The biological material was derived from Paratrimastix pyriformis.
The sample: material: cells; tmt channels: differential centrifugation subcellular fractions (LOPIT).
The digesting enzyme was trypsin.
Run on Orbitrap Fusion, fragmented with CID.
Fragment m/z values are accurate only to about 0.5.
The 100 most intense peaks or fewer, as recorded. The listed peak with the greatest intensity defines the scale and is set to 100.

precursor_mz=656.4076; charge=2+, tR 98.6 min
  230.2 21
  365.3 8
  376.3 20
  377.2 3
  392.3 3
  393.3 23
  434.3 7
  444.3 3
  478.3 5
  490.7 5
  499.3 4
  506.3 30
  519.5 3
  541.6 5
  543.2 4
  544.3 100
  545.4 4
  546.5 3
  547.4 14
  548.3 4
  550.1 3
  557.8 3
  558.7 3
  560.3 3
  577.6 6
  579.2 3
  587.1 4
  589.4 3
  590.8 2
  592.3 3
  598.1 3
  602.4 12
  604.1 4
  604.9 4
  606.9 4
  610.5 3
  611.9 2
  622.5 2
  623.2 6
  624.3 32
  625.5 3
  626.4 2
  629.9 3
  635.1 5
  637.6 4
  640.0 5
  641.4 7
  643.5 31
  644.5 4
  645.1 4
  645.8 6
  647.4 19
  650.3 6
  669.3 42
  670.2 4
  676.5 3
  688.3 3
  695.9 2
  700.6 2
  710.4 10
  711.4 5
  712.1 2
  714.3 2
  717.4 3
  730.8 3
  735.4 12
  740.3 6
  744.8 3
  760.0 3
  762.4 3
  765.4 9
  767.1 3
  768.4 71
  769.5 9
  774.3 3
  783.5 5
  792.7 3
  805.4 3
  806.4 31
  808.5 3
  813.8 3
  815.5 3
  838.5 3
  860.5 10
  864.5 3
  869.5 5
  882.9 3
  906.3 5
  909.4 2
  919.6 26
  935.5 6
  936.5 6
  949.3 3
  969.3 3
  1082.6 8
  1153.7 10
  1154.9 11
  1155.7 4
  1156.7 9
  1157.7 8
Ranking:
  [TMT6plex]-YLYVPAK[TMT6plex] (confidence 0.95)
Modified residues: a TMT 6/10/11-plex tag on the N-terminus and a TMT 6/10/11-plex tag on K7
Cleavages seen: 5 of 6
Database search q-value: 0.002
Protein: Membrane-bound O-acyltransferase family MBOAT protein (PAPYR_2729, A0ABQ8UVV3)
Location: 439-445
Precursor neutral mass: 1310.801 Da
Matched peaks: y1 = 376.3, y1 M+1 = 377.2, b1 = 393.3, a2 = 478.3, b2 = 506.3, y3 = 544.3, y3 M+1 = 545.4, a3 = 641.4, y4 = 643.5, y4 M+1 = 644.5, precursor-H2O++ = 647.4, b3 = 669.3, b3 M+1 = 670.2, b4 = 768.4, b4 M+1 = 769.5, y5 = 806.4, y6 = 919.6